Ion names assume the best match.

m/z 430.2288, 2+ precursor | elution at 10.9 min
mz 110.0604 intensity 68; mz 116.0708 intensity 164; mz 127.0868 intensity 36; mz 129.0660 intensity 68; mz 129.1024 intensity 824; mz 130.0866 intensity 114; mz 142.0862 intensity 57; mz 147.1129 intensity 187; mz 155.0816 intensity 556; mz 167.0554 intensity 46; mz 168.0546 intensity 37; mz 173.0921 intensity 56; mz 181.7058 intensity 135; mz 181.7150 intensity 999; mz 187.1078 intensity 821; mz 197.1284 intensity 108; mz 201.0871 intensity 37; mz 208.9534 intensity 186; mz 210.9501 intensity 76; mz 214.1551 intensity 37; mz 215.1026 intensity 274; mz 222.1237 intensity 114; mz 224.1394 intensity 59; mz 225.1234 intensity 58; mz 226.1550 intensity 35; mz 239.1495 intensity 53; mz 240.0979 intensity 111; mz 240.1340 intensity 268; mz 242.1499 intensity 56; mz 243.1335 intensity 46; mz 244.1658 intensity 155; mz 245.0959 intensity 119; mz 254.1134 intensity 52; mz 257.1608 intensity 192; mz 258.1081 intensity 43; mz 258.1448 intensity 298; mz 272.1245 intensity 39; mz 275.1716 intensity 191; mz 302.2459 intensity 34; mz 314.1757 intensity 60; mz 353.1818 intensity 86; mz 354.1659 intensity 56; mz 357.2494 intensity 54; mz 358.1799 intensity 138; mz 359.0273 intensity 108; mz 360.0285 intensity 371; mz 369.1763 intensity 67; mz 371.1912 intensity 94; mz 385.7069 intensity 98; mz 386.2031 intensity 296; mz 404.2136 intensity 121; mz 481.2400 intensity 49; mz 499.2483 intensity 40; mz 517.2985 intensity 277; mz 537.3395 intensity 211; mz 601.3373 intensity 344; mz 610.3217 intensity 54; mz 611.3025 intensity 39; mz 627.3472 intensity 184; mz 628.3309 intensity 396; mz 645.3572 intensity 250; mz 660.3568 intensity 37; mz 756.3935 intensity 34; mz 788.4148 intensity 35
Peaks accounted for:
* 147.1129 = y(1)
* 275.1716 = y(2)
* 404.2136 = y(3)
* 517.2985 = y(4)
* 645.3572 = y(5)
* 788.4148 = y(6)
* 215.1026 = b(2)
* 129.1024 = y(1)-H2O
* 130.0866 = y(1)-NH3
* 257.1608 = y(2)-H2O
* 258.1448 = y(2)-NH3
* 386.2031 = y(3)-H2O
* 627.3472 = y(5)-H2O
* 628.3309 = y(5)-NH3
* 314.1757 = y(5)-H2O++
* 385.7069 = y(6)-H2O++
* 187.1078 = a(2)
* 353.1818 = int(QLE-H2O)
* 371.1912 = int(QLE)
* 499.2483 = int(QLEQ)
Match: AE(me)QLEQK (highly likely)
PTMs: methylation on E2; Theoretical neutral mass: 858.4447 Da; Precursor mass error: -1.9 ppm; Share of listed intensity explained: 47%; Bond coverage: 6 of 6; Neutral mass: 858.443 Da

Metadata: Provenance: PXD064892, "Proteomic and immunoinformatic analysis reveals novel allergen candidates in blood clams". The enzyme used for digestion was trypsin. Instrument of acquisition: Orbitrap Exploris 240.